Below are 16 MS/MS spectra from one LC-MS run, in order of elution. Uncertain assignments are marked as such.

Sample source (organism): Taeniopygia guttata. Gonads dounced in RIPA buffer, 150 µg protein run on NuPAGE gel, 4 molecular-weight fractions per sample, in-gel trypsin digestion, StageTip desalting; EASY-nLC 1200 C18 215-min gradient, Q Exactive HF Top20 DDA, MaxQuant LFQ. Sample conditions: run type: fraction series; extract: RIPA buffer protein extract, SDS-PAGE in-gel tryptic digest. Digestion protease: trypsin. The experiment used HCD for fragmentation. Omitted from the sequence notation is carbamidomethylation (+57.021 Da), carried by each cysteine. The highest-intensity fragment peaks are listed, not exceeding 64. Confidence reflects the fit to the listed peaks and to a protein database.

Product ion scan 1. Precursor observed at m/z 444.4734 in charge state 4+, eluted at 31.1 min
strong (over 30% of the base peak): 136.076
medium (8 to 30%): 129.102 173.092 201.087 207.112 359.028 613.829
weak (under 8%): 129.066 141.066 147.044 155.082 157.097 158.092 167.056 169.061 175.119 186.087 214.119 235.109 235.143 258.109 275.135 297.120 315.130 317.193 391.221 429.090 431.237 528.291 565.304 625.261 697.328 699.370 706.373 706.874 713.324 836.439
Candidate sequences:
* YAEGQPHRPPNPNAAR | 99%
Assigned peaks: {"136.076": "Imm-Y", "158.092": "y1-NH3", "173.092": "internal-AE-CO", "175.119": "y1", "186.087": "internal-GQ", "201.087": "internal-AE", "207.112": "a2", "235.109": "b2", "258.109": "internal-AEG", "297.120": "internal-EGQ-H2O", "315.130": "internal-EGQ", "317.193": "y3", "391.221": "internal-PHR", "431.237": "y4", "528.291": "y5", "565.304": "y10(2+)", "613.829": "y11(2+)", "699.370": "internal-PHRPPN", "706.373": "y13(2+)", "706.874": "y13(2+) isotope", "836.439": "y8"}

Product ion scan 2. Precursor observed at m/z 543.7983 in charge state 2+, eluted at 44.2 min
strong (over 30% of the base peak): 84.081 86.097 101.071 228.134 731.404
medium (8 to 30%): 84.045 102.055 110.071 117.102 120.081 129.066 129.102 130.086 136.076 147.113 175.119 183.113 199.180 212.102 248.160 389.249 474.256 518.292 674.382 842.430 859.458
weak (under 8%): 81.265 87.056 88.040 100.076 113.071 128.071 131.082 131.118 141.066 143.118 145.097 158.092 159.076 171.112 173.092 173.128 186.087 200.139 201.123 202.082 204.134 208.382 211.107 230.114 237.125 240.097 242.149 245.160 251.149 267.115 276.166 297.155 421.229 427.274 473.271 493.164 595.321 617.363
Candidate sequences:
* GAVQGGVELTR | 99%
Assigned peaks: {"84.045": "Imm-E-H2O", "86.097": "Imm-L/I", "101.071": "a2", "102.055": "Imm-E", "129.066": "b2", "143.118": "internal-AV-CO", "158.092": "y1-NH3", "171.112": "internal-AV", "175.119": "y1", "186.087": "internal-QG", "200.139": "a3", "228.134": "b3", "276.166": "y2", "389.249": "y3", "421.229": "y8-H2O(2+)", "518.292": "y4", "617.363": "y5", "674.382": "y6", "731.404": "y7", "842.430": "y8-NH3", "859.458": "y8"}

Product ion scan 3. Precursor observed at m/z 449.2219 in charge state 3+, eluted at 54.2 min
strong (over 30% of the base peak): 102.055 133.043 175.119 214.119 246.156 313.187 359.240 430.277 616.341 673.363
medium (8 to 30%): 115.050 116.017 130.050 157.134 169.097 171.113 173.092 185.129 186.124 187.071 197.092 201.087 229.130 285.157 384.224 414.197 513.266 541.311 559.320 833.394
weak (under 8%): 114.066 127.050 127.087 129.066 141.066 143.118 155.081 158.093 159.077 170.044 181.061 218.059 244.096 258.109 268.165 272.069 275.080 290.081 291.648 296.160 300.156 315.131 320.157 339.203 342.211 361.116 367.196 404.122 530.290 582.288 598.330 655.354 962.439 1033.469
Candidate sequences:
* VNVAECGGEALAR | 99%
Assigned peaks: {"102.055": "Imm-E", "115.050": "internal-GG", "133.043": "Imm-C(cam)", "143.118": "internal-VA-CO", "157.134": "internal-AL-CO", "158.093": "y1-NH3", "159.077": "internal-GE-CO", "171.113": "internal-VA", "173.092": "internal-AE-CO", "175.119": "y1", "185.129": "internal-AL", "186.124": "a2", "187.071": "internal-GE", "197.092": "b2-NH3", "201.087": "internal-AE", "214.119": "b2", "218.059": "internal-CG", "229.130": "y2-NH3", "246.156": "y2", "258.109": "internal-GEA", "272.069": "internal-EC-H2O", "275.080": "internal-CGG", "285.157": "internal-NVA", "290.081": "internal-EC", "296.160": "b3-NH3", "300.156": "internal-VAE", "313.187": "b3", "315.131": "internal-GGEA", "342.211": "y3-NH3", "359.240": "y3", "361.116": "internal-AEC", "367.196": "b4-NH3", "384.224": "b4", "404.122": "internal-ECGG", "414.197": "internal-NVAE", "430.277": "y4", "513.266": "b5", "541.311": "y5-H2O", "559.320": "y5", "598.330": "y6-H2O", "616.341": "y6", "655.354": "y7-H2O", "673.363": "y7", "833.394": "y8", "962.439": "y9", "1033.469": "y10"}

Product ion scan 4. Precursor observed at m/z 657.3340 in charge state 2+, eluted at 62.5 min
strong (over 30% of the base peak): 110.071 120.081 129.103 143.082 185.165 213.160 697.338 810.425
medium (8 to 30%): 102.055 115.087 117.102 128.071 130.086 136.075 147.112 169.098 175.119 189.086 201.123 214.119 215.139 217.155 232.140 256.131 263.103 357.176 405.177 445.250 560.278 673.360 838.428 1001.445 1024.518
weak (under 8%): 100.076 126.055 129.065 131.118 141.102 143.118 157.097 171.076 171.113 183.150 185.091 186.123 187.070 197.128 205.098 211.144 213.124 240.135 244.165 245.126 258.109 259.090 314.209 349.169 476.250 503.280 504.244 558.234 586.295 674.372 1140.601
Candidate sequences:
* AAFDVIHDNVGR | 99%
Assigned peaks: {"110.071": "Imm-H", "115.087": "a2", "120.081": "Imm-F", "129.103": "internal-VG-CO", "143.082": "b2", "157.097": "internal-VG", "175.119": "y1", "185.165": "internal-VI-CO", "186.123": "internal-NV-CO", "213.160": "internal-VI", "214.119": "internal-NV", "232.140": "y2", "263.103": "internal-FD", "349.169": "y6(2+)", "405.177": "b4", "445.250": "y4", "476.250": "a5", "504.244": "b5", "560.278": "y5", "586.295": "y10(2+)", "697.338": "y6", "810.425": "y7", "1024.518": "y9"}

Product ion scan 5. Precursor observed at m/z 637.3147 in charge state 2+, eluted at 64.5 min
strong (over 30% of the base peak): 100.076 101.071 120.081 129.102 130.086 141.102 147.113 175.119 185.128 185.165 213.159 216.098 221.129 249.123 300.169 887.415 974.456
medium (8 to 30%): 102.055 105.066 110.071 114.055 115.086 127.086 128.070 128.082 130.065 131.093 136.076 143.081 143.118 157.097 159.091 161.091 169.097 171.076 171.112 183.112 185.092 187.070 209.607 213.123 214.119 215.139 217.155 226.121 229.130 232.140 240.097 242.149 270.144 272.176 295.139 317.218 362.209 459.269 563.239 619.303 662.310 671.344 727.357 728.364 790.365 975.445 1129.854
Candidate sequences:
* LWSPQVSEDGR | 99%
Assigned peaks: {"101.071": "Imm-Q", "102.055": "Imm-E", "159.091": "Imm-W", "175.119": "y1", "232.140": "y2", "272.176": "a2", "300.169": "b2", "563.239": "y5", "662.310": "y6", "790.365": "y7", "887.415": "y8", "974.456": "y9"}

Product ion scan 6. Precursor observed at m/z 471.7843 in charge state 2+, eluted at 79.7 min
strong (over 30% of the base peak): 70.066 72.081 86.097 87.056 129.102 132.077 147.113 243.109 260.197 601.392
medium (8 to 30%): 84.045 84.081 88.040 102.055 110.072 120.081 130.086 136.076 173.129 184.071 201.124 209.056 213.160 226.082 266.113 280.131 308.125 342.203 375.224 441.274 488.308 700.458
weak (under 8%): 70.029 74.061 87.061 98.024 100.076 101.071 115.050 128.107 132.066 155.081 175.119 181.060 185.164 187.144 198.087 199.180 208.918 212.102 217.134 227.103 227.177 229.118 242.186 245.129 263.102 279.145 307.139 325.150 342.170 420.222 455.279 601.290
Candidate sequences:
* NQVLLDLK | 99%
Assigned peaks: {"72.081": "Imm-V", "84.045": "Imm-Q-NH3", "84.081": "Imm-K-NH3", "86.097": "Imm-L/I", "87.056": "a1", "88.040": "Imm-D", "101.071": "Imm-Q", "129.102": "y1-H2O", "130.086": "y1-NH3", "147.113": "y1", "185.164": "internal-VL-CO", "199.180": "internal-LL-CO", "201.124": "internal-LD-CO", "213.160": "internal-VL", "226.082": "b2-NH3", "227.177": "internal-LL", "229.118": "internal-LD", "242.186": "y2-H2O", "243.109": "b2", "260.197": "y2", "325.150": "b3-NH3", "342.203": "internal-LLD", "375.224": "y3", "441.274": "internal-VLLD", "488.308": "y4", "601.392": "y5", "700.458": "y6"}

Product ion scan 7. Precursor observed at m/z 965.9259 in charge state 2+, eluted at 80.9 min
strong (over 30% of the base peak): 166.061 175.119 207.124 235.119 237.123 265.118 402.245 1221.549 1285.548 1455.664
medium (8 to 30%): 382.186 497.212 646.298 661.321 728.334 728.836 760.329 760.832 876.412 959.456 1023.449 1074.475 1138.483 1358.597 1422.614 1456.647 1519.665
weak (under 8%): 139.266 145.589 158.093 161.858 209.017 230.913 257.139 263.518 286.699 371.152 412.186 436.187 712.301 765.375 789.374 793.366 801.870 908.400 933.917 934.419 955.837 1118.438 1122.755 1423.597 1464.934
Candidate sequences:
* TYFPHFDM(ox)SQGSDQVR | 99%
Assigned peaks: {"158.093": "y1-NH3", "175.119": "y1", "207.124": "internal-PH-CO", "235.119": "internal-PH", "237.123": "a2", "265.118": "b2", "382.186": "internal-FPH", "402.245": "y3", "412.186": "b3", "497.212": "internal-PHFD", "646.298": "b5", "661.321": "y6", "728.334": "y13-CH4SO(2+)", "728.836": "y13-CH4SO(2+) isotope", "760.329": "y13(2+)", "760.832": "y13(2+) isotope", "765.375": "a6", "789.374": "y7", "793.366": "b6", "876.412": "y8", "908.400": "b7", "933.917": "prec-CH4SO(2+)", "934.419": "prec-CH4SO(2+) isotope", "959.456": "y9-CH4SO", "1023.449": "y9", "1074.475": "y10-CH4SO", "1138.483": "y10", "1221.549": "y11-CH4SO", "1285.548": "y11", "1422.614": "y12", "1455.664": "y13-CH4SO", "1519.665": "y13"}

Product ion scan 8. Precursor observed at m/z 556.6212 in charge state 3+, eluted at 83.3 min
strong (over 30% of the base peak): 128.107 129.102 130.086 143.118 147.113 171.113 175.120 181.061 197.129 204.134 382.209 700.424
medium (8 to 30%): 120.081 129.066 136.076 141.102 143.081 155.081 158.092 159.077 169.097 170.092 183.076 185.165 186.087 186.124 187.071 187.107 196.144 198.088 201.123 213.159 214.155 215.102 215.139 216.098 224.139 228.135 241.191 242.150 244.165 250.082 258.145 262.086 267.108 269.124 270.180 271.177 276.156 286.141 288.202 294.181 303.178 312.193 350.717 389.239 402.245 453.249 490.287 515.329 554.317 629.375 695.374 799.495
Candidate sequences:
* NM(ox)QNVEHVPLTLEK | 99%
Assigned peaks: {"129.102": "y1-H2O", "130.086": "y1-NH3", "147.113": "y1", "198.088": "b2-CH4SO", "258.145": "y2-H2O", "262.086": "b2", "276.156": "y2", "294.181": "internal-PLT-H2O", "312.193": "internal-PLT", "350.717": "y6(2+)", "389.239": "y3", "490.287": "y4", "554.317": "internal-PLTLE", "695.374": "y12-NH3(2+)", "700.424": "y6", "799.495": "y7"}

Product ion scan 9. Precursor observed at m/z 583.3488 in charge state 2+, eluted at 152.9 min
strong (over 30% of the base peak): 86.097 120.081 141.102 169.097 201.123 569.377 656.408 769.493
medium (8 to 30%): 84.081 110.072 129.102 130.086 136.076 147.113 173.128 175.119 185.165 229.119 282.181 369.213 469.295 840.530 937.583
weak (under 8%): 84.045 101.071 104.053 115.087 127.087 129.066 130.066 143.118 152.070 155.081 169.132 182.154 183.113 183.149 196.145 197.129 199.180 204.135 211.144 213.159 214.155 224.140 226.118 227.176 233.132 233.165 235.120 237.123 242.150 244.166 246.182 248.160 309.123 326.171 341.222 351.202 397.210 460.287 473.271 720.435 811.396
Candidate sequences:
* DLPALSPLLAR | 99%
Assigned peaks: {"86.097": "Imm-L/I", "141.102": "internal-PA-CO", "169.097": "internal-PA", "175.119": "y1", "183.149": "internal-LP-CO", "199.180": "internal-LL-CO", "201.123": "a2", "211.144": "internal-LP", "227.176": "internal-LL", "229.119": "b2", "282.181": "internal-LPA", "326.171": "b3", "369.213": "a4", "397.210": "b4", "460.287": "y9-H2O(2+)", "469.295": "y9(2+)", "569.377": "y5", "656.408": "y6", "769.493": "y7", "840.530": "y8", "937.583": "y9"}

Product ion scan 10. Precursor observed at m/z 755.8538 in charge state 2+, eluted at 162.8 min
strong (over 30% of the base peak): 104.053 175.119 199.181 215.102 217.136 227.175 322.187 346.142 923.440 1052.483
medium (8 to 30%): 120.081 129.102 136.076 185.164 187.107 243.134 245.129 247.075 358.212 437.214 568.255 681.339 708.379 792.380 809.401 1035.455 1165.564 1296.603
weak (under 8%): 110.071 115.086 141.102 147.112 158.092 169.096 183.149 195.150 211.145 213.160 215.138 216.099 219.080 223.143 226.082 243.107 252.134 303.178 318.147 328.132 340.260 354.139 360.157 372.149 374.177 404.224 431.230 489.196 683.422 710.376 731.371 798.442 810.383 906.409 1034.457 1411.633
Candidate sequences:
* VDMLENQIMDFR | 99%
Assigned peaks: {"104.053": "Imm-M", "120.081": "Imm-F", "158.092": "y1-NH3", "175.119": "y1", "187.107": "a2", "215.102": "b2", "215.138": "internal-LE-CO", "217.136": "internal-ML-CO", "219.080": "internal-DM-CO", "243.107": "internal-NQ", "243.134": "internal-LE", "245.129": "internal-ML", "247.075": "internal-DM", "318.147": "a3", "322.187": "y2", "328.132": "b3-H2O", "346.142": "b3", "354.139": "internal-ENQ-H2O", "360.157": "internal-DML", "372.149": "internal-ENQ", "374.177": "internal-MLE", "437.214": "y3", "568.255": "y4", "681.339": "y5", "809.401": "y6", "906.409": "y7-NH3", "923.440": "y7", "1035.455": "y8-NH3", "1052.483": "y8", "1165.564": "y9", "1296.603": "y10", "1411.633": "y11"}

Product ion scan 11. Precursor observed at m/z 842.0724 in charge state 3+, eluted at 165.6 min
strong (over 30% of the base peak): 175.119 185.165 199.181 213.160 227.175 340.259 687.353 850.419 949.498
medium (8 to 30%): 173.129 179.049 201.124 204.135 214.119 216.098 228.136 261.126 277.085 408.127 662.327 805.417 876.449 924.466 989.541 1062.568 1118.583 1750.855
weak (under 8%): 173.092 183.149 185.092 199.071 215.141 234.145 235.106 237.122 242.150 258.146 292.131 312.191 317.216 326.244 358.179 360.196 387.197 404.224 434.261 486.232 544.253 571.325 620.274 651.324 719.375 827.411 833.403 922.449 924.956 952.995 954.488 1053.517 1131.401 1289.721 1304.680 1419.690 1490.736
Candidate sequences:
* VLM(ox)EMGPPYADSVELASFHSISK | 75%
* VLMEM(ox)GPPYADSVELASFHSISK | 20%
Assigned peaks under the best match: {"185.165": "a2", "213.160": "b2", "234.145": "y2", "358.179": "internal-PPY", "360.196": "b3", "408.127": "internal-M(ox)EM", "434.261": "y4", "571.325": "y5", "620.274": "b5", "805.417": "y7", "827.411": "y15(2+)", "876.449": "y8", "924.466": "y17(2+)", "989.541": "y9", "1118.583": "y10", "1304.680": "y12", "1419.690": "y13", "1490.736": "y14", "1750.855": "y16"}

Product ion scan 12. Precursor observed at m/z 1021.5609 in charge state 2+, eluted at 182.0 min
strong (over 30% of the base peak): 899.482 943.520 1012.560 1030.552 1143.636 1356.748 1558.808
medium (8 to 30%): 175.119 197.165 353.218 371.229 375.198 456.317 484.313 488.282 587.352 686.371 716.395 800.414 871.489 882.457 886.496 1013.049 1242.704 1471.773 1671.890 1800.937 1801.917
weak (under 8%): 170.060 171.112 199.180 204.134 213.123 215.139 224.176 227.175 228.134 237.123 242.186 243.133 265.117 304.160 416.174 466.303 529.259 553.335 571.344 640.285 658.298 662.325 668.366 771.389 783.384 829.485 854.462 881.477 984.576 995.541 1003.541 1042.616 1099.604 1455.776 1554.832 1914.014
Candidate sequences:
* KLELSDNVISGGLEVLAER | 99%
Assigned peaks: {"171.112": "internal-GL", "175.119": "y1", "215.139": "internal-LE-CO", "224.176": "b2-H2O", "228.134": "internal-GGL", "242.186": "b2", "243.133": "internal-LE", "304.160": "y2", "353.218": "b3-H2O", "371.229": "b3", "375.198": "y3", "416.174": "internal-SDNV", "456.317": "a4", "466.303": "b4-H2O", "484.313": "b4", "488.282": "y4", "553.335": "b5-H2O", "571.344": "b5", "587.352": "y5", "668.366": "b6-H2O", "686.371": "b6", "716.395": "y6", "771.389": "y15-NH3(2+)", "783.384": "b7-NH3", "800.414": "b7", "829.485": "y7", "871.489": "a8", "881.477": "b8-H2O", "882.457": "b8-NH3", "886.496": "y8", "899.482": "b8", "943.520": "y9", "984.576": "a9", "995.541": "b9-NH3", "1012.560": "b9", "1013.049": "prec-NH3(2+)", "1030.552": "y10", "1099.604": "b10", "1143.636": "y11", "1242.704": "y12", "1356.748": "y13", "1455.776": "b14", "1471.773": "y14", "1554.832": "b15", "1558.808": "y15", "1671.890": "y16", "1800.937": "y17", "1914.014": "y18"}

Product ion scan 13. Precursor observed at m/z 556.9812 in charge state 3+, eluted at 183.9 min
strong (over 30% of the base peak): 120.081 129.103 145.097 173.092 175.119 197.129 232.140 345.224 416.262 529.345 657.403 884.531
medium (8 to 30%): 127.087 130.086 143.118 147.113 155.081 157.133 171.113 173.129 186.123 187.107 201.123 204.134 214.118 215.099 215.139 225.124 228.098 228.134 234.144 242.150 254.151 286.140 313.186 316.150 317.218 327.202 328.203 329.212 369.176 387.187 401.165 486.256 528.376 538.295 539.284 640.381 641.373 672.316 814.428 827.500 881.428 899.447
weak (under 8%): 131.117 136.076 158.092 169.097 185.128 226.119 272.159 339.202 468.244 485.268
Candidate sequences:
* ATVDVADLGGLQLALGR | 99%
Assigned peaks: {"143.118": "internal-VA-CO", "145.097": "a2", "155.081": "b2-H2O", "157.133": "internal-LA-CO", "158.092": "y1-NH3", "171.113": "internal-VA", "173.092": "b2", "173.129": "internal-TV-CO", "175.119": "y1", "185.128": "internal-LA", "201.123": "internal-TV", "228.134": "internal-LGG", "232.140": "y2", "242.150": "internal-LQ", "254.151": "b3-H2O", "272.159": "b3", "286.140": "internal-DVA", "313.186": "internal-QLA", "316.150": "internal-TVD", "345.224": "y3", "369.176": "b4-H2O", "387.187": "b4", "401.165": "internal-DVAD", "416.262": "y4", "468.244": "b5-H2O", "486.256": "b5", "529.345": "y5", "539.284": "b6-H2O", "640.381": "y6-NH3", "657.403": "y6", "672.316": "b7", "881.428": "b10-H2O", "884.531": "y9", "899.447": "b10"}

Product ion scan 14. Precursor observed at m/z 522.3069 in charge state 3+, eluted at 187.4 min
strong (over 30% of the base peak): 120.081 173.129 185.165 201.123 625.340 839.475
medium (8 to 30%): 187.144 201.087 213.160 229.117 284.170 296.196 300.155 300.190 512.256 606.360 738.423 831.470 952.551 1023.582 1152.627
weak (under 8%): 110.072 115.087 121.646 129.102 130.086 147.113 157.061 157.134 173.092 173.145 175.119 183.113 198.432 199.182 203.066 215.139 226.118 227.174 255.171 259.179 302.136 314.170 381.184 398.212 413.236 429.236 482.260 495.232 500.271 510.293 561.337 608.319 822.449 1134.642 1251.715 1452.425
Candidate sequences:
* ISLVEALTLLNNHK | 99%
Assigned peaks: {"110.072": "Imm-H", "129.102": "y1-H2O", "130.086": "y1-NH3", "147.113": "y1", "173.092": "internal-EA-CO", "173.129": "a2", "183.113": "b2-H2O", "185.165": "internal-LV-CO", "187.144": "internal-LT-CO", "199.182": "internal-LL-CO", "201.087": "internal-EA", "201.123": "b2", "213.160": "internal-LV", "215.139": "internal-LT", "227.174": "internal-LL", "229.117": "internal-VE", "284.170": "y2", "296.196": "b3-H2O", "300.155": "internal-VEA", "300.190": "internal-SLV", "314.170": "internal-EAL", "381.184": "y3-NH3", "398.212": "y3", "413.236": "internal-LVEA", "429.236": "internal-SLVE", "495.232": "y4-NH3", "512.256": "y4", "608.319": "y5-NH3", "625.340": "y5", "738.423": "y6", "822.449": "y7-NH3", "839.475": "y7", "952.551": "y8", "1023.582": "y9", "1134.642": "y10-H2O", "1152.627": "y10", "1251.715": "y11"}

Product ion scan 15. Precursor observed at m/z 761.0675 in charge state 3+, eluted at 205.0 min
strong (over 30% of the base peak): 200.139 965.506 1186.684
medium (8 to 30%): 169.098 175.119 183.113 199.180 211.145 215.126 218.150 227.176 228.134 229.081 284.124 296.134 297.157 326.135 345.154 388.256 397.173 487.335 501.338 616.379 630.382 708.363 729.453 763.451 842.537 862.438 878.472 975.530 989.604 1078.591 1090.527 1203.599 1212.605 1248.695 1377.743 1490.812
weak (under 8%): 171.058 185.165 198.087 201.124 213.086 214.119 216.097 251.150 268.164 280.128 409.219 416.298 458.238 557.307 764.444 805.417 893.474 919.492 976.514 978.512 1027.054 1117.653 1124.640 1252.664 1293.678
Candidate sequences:
* (ac)-ADPAVSAHLEGIISDFEALKR | 99%
Assigned peaks: {"169.098": "internal-PA", "175.119": "y1", "183.113": "internal-IS-H2O", "199.180": "internal-II-CO", "200.139": "y3-NH3(2+)", "201.124": "internal-IS", "213.086": "internal-DP", "227.176": "internal-II", "229.081": "b2", "251.150": "internal-HL", "268.164": "internal-PAV", "284.124": "internal-DPA", "296.134": "internal-SAH", "326.135": "b3", "397.173": "b4", "409.219": "internal-SAHL", "416.298": "y3", "487.335": "y4", "616.379": "y5", "763.451": "y6", "878.472": "y7", "893.474": "y16(2+)", "965.506": "y8", "1027.054": "y19(2+)", "1078.591": "y9", "1090.527": "b11", "1203.599": "b12", "1248.695": "y11", "1377.743": "y12", "1490.812": "y13"}

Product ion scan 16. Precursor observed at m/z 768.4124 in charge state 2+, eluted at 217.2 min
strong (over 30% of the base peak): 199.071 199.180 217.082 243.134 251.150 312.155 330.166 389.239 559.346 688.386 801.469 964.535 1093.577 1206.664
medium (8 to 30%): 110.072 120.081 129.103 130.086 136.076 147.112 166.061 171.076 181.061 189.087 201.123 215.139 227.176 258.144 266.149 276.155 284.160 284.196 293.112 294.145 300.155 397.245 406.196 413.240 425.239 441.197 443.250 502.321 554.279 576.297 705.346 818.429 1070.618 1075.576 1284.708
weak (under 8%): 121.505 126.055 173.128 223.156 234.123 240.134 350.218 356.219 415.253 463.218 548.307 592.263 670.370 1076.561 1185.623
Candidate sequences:
* ESIIEYIEGLLEK | 99%
Assigned peaks: {"129.103": "y1-H2O", "130.086": "y1-NH3", "136.076": "Imm-Y", "147.112": "y1", "173.128": "internal-SI-CO", "189.087": "a2", "199.071": "b2-H2O", "199.180": "internal-II-CO", "201.123": "internal-SI", "215.139": "internal-IE-CO", "217.082": "b2", "227.176": "internal-II", "243.134": "internal-IE", "258.144": "y2-H2O", "276.155": "y2", "284.196": "internal-GLL", "293.112": "internal-EY", "300.155": "internal-IEG", "312.155": "b3-H2O", "330.166": "b3", "356.219": "internal-IIE", "389.239": "y3", "406.196": "internal-IEY", "413.240": "internal-IEGL", "415.253": "a4", "425.239": "b4-H2O", "443.250": "b4", "463.218": "internal-YIEG", "502.321": "y4", "554.279": "b5-H2O", "559.346": "y5", "670.370": "y6-H2O", "688.386": "y6", "801.469": "y7", "964.535": "y8", "1075.576": "y9-H2O", "1093.577": "y9", "1206.664": "y10"}